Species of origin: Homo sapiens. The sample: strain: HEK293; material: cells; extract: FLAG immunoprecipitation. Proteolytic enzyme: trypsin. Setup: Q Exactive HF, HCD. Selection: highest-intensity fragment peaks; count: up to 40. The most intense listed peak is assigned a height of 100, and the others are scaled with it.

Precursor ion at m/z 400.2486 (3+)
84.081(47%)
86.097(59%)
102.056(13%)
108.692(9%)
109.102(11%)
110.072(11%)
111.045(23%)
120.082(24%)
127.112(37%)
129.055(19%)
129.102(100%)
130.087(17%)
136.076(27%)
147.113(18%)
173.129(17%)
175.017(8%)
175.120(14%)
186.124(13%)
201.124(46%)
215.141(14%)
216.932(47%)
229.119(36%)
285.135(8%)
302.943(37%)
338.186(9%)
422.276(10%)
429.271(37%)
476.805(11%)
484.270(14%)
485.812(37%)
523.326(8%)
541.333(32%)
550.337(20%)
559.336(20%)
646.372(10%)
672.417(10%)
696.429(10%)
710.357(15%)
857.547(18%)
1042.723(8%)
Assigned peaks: y1 = 147.11, y3 = 422.28, y4 = 559.34, y5 = 672.42, y7 = 857.55, y7^2+ = 429.27, y8^2+ = 485.81, y9^2+ = 550.34, b2 = 229.12, y1-H2O = 129.10, y1-NH3 = 130.09, y9-H2O^2+ = 541.33, a2 = 201.12, int GK = 186.12, int HF = 285.14, Imm-K-NH3 = 84.08, Imm-L/I = 86.10, Imm-E = 102.06, Imm-H = 110.07, Imm-F = 120.08
Best match: VELGKIHFKK (high)
PTMs: none
Theoretical neutral mass: 1197.7234 Da
Mass error: +0.5 ppm
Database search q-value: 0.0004
Protein's organism: Homo sapiens
Stretches of unproven order: G4-K5, F8-K9